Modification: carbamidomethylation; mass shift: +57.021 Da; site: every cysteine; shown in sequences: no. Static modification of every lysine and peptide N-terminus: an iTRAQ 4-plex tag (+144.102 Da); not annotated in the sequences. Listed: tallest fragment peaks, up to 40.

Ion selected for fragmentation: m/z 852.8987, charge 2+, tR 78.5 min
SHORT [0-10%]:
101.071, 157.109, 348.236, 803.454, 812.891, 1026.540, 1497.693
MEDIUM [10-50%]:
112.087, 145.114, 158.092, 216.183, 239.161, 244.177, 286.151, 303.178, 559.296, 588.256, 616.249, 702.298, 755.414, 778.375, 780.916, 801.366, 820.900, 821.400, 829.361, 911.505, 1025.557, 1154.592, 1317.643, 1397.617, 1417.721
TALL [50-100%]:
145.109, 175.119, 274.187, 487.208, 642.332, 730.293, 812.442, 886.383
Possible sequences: {"VY(ph)ENVGLM(ox)QQQR": 0.99}
Modified residues: phosphorylation on Y2 and oxidation on M8
Chemical formula: C66[13C]3H114N20[15N]O25PS
Monoisotopic mass: 1703.7824 Da
Precursor error: +0.3 ppm
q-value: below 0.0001
Species: Mus musculus
Fragment assignments: 175.119 y1, 303.178 y2, 559.296 y4, 244.177 b1, 487.208 b2, 616.249 b3, 730.293 b4, 829.361 b5, 886.383 b6, 157.109 y1-H2O, 158.092 y1-NH3, 286.151 y2-NH3, 642.332 y5-CH4SO, 755.414 y6-CH4SO, 812.442 y7-CH4SO, 911.505 y8-CH4SO, 1154.592 y10-CH4SO, 1397.617 y11-CH4SO, 216.183 a1, 588.256 a3, 702.298 a4, 801.366 a5, 820.900 precursor-CH4SO++, 101.071 Imm-Q, 112.087 Imm-R-NH3, 145.109 intact tag, 821.400 precursor-CH4SO++ 13C

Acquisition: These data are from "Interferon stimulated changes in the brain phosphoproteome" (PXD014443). This sample is of Mus musculus origin. Sample conditions: material: primary astrocytes; extract: singly phosphorylated peptides; fraction: 2. Protease used: trypsin. Mass spectrometer: Q Exactive.